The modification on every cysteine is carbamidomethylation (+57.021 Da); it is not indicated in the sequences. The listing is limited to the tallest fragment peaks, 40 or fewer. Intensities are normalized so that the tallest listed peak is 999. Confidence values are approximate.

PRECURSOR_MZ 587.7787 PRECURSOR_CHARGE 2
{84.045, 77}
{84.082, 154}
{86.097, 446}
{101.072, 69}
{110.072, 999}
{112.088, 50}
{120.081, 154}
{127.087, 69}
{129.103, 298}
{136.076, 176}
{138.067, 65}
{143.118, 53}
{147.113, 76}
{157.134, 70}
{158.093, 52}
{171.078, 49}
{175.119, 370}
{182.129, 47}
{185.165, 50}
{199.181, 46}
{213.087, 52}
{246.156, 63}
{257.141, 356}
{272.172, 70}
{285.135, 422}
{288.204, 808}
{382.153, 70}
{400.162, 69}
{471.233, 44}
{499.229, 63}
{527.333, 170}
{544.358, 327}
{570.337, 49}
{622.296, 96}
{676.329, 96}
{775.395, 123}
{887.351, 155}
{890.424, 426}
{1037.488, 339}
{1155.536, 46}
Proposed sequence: HFDVSEGDIR (0.99)
Error: +1.2 ppm | Explained intensity: 71%
Assignments:
- H immonium, 110.072
- y(2), 288.204
- L/I immonium, 86.097
- y(8), 890.424
- b(2), 285.135
- y(1), 175.119
- a(2), 257.141
- y(9), 1037.488
- b(8), 887.351
- F immonium, 120.081
- y(7), 775.395
- y(6), 676.329
- E-H2O immonium, 84.045
- b(3)-H2O, 382.153
- b(3), 400.162
- b(4), 499.229
- y(1)-NH3, 158.093
- R-NH3 immonium, 112.088
- a(4), 471.233

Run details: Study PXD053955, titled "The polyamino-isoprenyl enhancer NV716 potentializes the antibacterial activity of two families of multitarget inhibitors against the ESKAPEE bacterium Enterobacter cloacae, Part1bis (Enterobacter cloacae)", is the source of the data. Taxon: Enterobacter cloacae. Sample details: strain: ATCC 23355; material: cell lysate; extract: streptavidin enrichment of click-labelled proteins. The peptides result from digestion with trypsin. The experiment used Q Exactive Plus as its mass spectrometer. Note that fragments of known charge are reported as if singly charged.